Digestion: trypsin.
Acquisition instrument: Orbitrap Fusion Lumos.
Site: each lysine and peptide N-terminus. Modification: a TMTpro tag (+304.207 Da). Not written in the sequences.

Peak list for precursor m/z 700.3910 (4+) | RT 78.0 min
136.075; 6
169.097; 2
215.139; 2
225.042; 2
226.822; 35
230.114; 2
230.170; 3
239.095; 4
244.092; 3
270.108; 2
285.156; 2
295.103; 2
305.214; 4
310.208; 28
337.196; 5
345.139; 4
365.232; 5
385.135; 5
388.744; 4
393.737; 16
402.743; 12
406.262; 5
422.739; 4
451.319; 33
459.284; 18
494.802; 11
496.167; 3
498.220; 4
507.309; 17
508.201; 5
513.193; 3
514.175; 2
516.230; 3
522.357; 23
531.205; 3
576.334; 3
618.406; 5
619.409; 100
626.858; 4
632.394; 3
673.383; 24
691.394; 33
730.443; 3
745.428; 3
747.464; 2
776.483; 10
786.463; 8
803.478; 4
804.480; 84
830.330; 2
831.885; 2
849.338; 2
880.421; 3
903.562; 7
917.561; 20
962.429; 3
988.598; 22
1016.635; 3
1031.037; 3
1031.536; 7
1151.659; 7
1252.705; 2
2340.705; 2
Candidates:
  TTPSIIAYTQDGETLVGQPAK	confident, 98%
Molecular formula: C112[13C]14H206N26[15N]4O40
Theoretical neutral mass: 2797.5359 Da
Precursor mass error: -0.3 ppm
Bonds covered: 14 of 20
Order not shown by the fragments: P3-S4, Q10-T14, V16-G17
Matched peaks: 619.409 -> y3; 804.480 -> b5; 691.394 -> b4; 451.319 -> y1; 310.208 -> y3²⁺; 673.383 -> b4-H2O; 522.357 -> y2; 988.598 -> b7; 917.561 -> b6; 507.309 -> b2; 776.483 -> a5; 786.463 -> b5-H2O; 1151.659 -> b8; 903.562 -> y6; 136.075 -> immonium Y; 508.201 -> int(YTQD); 406.262 -> b1; 305.214 -> cleaved tag; 345.139 -> int(TQD); 1016.635 -> y7; 244.092 -> int(QD); 730.443 -> y4-NH3; 169.097 -> int(PA); 1252.705 -> b9; 215.139 -> int(TL); 230.114 -> int(TQ); 285.156 -> int(VGQ); 747.464 -> y4